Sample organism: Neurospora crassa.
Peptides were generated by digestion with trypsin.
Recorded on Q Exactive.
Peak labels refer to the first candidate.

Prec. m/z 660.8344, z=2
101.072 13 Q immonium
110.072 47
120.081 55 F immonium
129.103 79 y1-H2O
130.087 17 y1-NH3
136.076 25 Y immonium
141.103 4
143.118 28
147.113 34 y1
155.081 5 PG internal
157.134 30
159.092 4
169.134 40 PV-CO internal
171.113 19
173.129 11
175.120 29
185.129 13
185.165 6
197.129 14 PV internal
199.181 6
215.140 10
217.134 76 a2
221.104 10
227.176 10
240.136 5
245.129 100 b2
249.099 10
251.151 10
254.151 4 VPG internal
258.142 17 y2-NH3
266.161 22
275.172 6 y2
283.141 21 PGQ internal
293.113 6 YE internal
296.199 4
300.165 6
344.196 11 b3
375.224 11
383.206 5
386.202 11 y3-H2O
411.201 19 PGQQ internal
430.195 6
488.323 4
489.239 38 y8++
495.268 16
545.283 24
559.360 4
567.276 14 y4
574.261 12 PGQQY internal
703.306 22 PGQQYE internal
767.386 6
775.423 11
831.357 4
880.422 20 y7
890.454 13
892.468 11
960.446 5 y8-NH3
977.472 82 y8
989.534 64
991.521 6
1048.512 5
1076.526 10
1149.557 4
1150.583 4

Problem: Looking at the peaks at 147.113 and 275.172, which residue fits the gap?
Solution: Measured gap 128.059 versus residue mass 128.059: a match to glutamine (Q).

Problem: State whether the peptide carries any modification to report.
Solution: Negative.

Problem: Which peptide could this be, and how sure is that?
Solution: FPVPGQQYEQK, 0.99